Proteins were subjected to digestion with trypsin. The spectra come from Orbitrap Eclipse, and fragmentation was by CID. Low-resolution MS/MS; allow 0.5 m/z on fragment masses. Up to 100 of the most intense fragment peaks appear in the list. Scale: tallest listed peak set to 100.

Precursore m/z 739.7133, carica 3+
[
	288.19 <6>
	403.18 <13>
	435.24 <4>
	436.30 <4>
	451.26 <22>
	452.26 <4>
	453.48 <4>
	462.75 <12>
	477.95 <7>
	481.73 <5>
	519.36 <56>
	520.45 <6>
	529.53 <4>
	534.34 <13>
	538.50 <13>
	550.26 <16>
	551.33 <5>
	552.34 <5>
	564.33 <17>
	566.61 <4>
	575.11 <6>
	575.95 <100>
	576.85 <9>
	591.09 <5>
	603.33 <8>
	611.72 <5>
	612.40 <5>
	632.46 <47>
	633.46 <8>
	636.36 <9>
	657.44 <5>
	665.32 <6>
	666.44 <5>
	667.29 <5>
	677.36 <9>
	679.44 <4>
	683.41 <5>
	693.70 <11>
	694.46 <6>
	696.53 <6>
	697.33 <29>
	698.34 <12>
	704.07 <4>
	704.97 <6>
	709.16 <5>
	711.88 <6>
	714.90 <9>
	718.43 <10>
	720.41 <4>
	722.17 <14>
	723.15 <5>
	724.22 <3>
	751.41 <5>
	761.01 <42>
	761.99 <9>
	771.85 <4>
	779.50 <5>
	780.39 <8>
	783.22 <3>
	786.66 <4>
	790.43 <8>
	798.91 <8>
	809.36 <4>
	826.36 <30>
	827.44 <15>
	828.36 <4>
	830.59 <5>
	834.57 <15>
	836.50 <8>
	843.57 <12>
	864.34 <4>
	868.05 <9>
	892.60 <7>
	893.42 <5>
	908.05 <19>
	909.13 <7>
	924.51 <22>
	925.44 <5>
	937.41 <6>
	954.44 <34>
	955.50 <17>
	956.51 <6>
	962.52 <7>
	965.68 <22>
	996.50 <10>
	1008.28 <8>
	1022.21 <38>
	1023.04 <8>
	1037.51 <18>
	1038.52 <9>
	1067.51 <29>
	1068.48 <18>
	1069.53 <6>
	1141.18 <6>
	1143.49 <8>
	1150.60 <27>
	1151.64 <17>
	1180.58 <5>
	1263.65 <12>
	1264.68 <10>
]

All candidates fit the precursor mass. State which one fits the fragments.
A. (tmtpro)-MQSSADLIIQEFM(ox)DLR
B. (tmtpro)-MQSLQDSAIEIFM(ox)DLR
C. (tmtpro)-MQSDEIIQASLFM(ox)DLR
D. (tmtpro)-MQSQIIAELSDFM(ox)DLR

A

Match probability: 99%
Assignments:
ion	m/z
y2	288.19
y3	403.18
b6^2	462.75
b7^2	519.36
y8^2	534.34
y4	550.26
y4+i	551.33
b2	564.33
b8^2	575.95
b9^2	632.46
y5	697.33
y5+i	698.34
y11^2	704.97
b11^2	761.01
y6	826.36
b12^2	834.57
b13^2	908.05
b6	924.51
b6+i	925.44
y7-17	937.41
y7	954.44
y7+i	955.50
b14^2	965.68
b15^2	1022.21
b7	1037.51
b7+i	1038.52
y8	1067.51
y8+i	1068.48
b8	1150.60
b8+i	1151.64
y9	1180.58
b9	1263.65
b9+i	1264.68